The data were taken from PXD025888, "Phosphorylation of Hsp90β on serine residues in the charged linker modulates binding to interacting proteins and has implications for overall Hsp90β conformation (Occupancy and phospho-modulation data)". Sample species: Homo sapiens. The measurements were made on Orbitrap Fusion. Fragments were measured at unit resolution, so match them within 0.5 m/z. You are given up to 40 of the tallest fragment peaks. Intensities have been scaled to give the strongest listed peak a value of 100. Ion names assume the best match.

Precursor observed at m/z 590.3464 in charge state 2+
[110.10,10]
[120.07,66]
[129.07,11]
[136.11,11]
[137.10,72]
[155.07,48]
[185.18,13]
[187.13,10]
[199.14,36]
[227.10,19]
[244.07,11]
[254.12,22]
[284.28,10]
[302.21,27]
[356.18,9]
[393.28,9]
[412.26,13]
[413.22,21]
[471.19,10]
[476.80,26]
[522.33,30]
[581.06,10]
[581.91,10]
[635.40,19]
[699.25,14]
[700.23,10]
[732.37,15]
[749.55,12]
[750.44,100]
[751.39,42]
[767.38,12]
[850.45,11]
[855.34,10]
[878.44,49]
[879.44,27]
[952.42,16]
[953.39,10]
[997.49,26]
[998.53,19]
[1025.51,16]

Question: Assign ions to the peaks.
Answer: 120.07 immonium F | 137.10 y1-H2O | 155.07 y1 | 302.21 y2 | 393.28 b3 | 412.26 y3-H2O | 413.22 y3-NH3 | 522.33 b4 | 635.40 b5 | 732.37 b6-H2O | 750.44 b6 | 751.39 b6+i | 850.45 a7 | 878.44 b7 | 879.44 b7+i | 1025.51 b8

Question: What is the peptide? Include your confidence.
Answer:
- R(+10)ILELDQFK(+8) | 99%

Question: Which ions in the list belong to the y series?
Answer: y1 and y2.